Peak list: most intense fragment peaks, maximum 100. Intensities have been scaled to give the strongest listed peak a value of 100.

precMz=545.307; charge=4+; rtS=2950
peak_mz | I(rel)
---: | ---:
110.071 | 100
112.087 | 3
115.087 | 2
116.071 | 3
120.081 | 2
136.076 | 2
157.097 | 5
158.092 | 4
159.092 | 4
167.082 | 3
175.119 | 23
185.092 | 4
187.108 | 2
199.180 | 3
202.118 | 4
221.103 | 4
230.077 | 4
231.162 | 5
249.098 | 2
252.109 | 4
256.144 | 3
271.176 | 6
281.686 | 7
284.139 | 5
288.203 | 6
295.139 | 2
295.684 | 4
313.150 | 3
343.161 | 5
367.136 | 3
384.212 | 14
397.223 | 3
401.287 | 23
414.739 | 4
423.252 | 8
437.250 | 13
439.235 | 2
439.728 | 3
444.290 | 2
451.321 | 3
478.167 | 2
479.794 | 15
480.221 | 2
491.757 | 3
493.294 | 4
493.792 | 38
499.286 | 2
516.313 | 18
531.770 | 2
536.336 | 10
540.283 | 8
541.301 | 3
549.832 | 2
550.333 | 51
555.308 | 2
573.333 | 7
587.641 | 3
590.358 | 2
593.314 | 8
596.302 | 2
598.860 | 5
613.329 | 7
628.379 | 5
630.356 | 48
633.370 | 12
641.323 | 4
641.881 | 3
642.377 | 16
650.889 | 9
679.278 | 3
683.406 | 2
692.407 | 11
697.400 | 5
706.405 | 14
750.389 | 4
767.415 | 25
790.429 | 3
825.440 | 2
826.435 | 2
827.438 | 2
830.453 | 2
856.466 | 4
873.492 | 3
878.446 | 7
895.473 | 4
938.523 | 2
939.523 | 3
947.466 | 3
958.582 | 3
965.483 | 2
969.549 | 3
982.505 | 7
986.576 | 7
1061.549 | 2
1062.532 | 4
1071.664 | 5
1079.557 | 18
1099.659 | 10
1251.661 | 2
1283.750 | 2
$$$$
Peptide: [TMTpro]-REPWLLPSQHNDIIR
Estimated confidence: almost certain
Alternatives: none found
Mods: a TMTpro tag on the N-terminus | Explained intensity: 81% | Bonds covered: 13 of 14 | Protein: Neutral alpha-glucosidase AB (GANAB, Q14697) | Protein's organism: Homo sapiens | Measured neutral mass: 2177.199 Da | Order not shown by the fragments: P3-W4
Fragment assignments: 110.071: imm. H, 112.087: imm. R-NH3, 157.097: int(PS-CO), 158.092: y1-NH3, 159.092: imm. W, 167.082: int(PS-H2O), 175.119: y1, 185.092: int(PS), 230.077: int(ND), 231.162: b1++, 252.109: int(HN), 256.144: int(PW-CO), 271.176: y2-NH3, 284.139: int(PW), 288.203: y2, 295.139: int(PSQ-H2O), 295.684: b2++, 313.150: int(PSQ), 343.161: int(NDI), 367.136: int(HND), 384.212: y6++, 397.223: int(PWL), 401.287: y3, 437.250: b4++, 439.235: y7-H2O++, 439.728: y7-NH3++, 480.221: int(HNDI), 491.757: y8++, 493.792: b5++, 499.286: y4-NH3, 516.313: y4, 531.770: y9-NH3++, 540.283: y9++, 550.333: b6++, 573.333: b2-NH3, 590.358: b2, 593.314: b12+++, 598.860: b7++, 613.329: y5-NH3, 630.356: y5, 633.370: b8-H2O++, 642.377: b8++, 679.278: int(PSQHND), 697.400: b9-H2O++, 706.405: b9++, 750.389: y6-NH3, 767.415: y6, 856.466: b4-NH3, 873.492: b4, 878.446: y7-NH3, 895.473: y7, 958.582: a5, 965.483: y8-NH3, 969.549: b5-NH3, 982.505: y8, 986.576: b5, 1061.549: y9-H2O, 1062.532: y9-NH3, 1071.664: a6, 1079.557: y9, 1099.659: b6, 1283.750: b8

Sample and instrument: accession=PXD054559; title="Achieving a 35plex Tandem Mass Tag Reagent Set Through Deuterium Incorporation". The sample comes from Homo sapiens. Sample conditions: material: cells. enzyme=trypsin. The data were collected using HCD fragmentation.